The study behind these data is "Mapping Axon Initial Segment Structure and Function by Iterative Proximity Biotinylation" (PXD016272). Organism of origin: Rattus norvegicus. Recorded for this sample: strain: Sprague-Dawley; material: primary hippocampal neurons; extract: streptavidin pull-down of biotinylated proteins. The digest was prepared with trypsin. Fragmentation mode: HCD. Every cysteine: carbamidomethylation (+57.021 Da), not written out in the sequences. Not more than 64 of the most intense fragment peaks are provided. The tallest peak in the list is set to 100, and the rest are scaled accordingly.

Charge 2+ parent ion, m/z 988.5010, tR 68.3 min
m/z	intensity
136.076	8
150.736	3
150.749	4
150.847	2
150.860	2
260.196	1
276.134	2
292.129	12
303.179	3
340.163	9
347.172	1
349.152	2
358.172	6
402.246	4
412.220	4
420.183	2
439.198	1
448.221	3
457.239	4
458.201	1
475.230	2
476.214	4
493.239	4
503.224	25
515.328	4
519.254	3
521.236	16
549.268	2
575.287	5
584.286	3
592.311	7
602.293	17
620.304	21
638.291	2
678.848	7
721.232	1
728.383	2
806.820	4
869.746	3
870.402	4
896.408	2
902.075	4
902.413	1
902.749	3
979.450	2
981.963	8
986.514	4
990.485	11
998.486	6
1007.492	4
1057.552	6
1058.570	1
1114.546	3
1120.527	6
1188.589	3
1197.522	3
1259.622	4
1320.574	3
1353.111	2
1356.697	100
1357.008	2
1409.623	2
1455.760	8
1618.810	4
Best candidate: TAGGAYVPAMADENIIVQR
Reliability: 0.99
Modified residues: none
Calculated monoisotopic mass: 1974.9833 Da
Precursor error: +2.1 ppm
Share of listed intensity explained: 71%
Backbone bonds with an ion: 10 of 18
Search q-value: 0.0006
Observed mass: 1974.987 Da
Residues whose order the peaks leave open: T1-A5, D12-I15, Q18-R19
Assignments: y2 +QR (303.18), y3 +V (402.25), y4 +I (515.33), y8 (986.51), y9 +A (1057.55), y10 +M (1188.59), y11 +A (1259.62), y12 +P (1356.70), y12 2+ (678.85), y13 +V (1455.76), y13 2+ (728.38), y14 +Y (1618.81), b5 (358.17), b6 +Y (521.24), b7 +V (620.30), b11 (990.49), b5-H2O (340.16), b6-H2O (503.22), b7-H2O (602.29), a6 (493.24), a7 (592.31), int(GAY) (292.13), int(GGAY) (349.15), imm. Y (136.08)